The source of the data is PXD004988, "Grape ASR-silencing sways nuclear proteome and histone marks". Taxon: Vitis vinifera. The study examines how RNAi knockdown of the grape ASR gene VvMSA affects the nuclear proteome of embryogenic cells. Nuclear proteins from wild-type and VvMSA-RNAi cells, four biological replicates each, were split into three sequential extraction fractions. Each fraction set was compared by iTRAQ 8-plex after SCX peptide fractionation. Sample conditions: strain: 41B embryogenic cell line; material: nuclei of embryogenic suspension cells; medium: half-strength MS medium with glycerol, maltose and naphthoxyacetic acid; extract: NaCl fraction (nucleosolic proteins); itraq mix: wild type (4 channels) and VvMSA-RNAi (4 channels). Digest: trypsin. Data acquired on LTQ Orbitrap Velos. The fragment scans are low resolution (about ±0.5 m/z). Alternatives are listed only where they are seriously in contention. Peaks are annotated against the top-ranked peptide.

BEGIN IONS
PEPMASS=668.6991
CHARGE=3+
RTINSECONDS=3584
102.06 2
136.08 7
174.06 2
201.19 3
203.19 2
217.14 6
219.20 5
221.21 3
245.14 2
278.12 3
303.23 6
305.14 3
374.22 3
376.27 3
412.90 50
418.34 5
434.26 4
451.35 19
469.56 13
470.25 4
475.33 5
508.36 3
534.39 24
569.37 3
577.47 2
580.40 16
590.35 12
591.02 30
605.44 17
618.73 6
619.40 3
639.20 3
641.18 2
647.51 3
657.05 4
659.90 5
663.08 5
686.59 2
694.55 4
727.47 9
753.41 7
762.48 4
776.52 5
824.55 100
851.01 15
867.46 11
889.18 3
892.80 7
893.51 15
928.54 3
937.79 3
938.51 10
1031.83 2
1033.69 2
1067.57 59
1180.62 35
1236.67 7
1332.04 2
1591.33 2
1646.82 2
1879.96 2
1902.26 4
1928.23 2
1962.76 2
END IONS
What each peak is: 824.55 (y4) | 1067.57 (b7) | 412.90 (y4 2+) | 1180.62 (b8) | 591.02 (b8 2+) | 451.35 (y1) | 580.40 (y2) | 469.56 (y5 2+ or b6 2+) | 590.35 (b3) | 867.46 (b5) | 938.51 (b6) | 727.47 (y3) | 136.08 (immonium Y) | 753.41 (b4) | 475.33 (b2) | 569.37 (y7 2+)
Candidate peptides:
  (itraq8)-GIDYNAEIPFEK(itraq8), probability 99%
Modified residues: an iTRAQ 8-plex tag on the N-terminus and an iTRAQ 8-plex tag on K12
Monoisotopic mass: 2003.0825 Da
Neutral mass: 2003.075 Da
Order taken from the database: G1-I2